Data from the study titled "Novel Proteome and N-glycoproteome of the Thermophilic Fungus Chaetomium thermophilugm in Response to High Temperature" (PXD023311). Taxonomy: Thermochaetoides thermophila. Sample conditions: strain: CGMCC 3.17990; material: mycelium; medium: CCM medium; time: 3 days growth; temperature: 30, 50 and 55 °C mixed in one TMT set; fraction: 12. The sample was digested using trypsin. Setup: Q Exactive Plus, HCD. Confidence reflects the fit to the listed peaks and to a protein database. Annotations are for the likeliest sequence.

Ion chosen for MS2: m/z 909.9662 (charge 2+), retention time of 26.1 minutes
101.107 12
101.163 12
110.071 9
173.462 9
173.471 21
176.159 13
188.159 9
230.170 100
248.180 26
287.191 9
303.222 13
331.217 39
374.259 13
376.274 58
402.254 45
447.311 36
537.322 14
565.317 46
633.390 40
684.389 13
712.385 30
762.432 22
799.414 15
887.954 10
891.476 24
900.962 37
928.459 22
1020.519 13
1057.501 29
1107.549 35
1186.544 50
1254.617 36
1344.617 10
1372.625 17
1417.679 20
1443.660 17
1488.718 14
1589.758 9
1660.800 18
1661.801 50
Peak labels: tag ion (230.17); a1 (303.22); b1 (331.22); a2 (374.26); y1 (376.27); b2 (402.25); y2 (447.31); a3 (537.32); b3 (565.32); y3 (633.39); a4 (684.39); b4 (712.39); y4 (762.43); b5 (799.41); y5 (891.48); prec-H2O 2+ (900.96); b6 (928.46); y6 (1020.52); b7 (1057.50); y7 (1107.55); b8 (1186.54); y8 (1254.62); b9 (1372.63); y9 (1417.68); b10 (1443.66); y10 (1488.72)
Suggested sequence: (+229.16)-TAYFSEEEWAK(+229.16), 99%
PTMs: a TMT 6/10/11-plex tag on the N-terminus and a TMT 6/10/11-plex tag on K11
Formula: C79[13C]8H125N15[15N]2O25
Monoisotopic mass: 1817.9242 Da
Share of listed intensity explained: 79%
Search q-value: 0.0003
Source protein: alcohol O-acetyltransferase (CTHT_0066490, G0SGI9)
Species: Chaetomium thermophilum
Observed mass: 1817.918 Da
Stretches of unproven order: none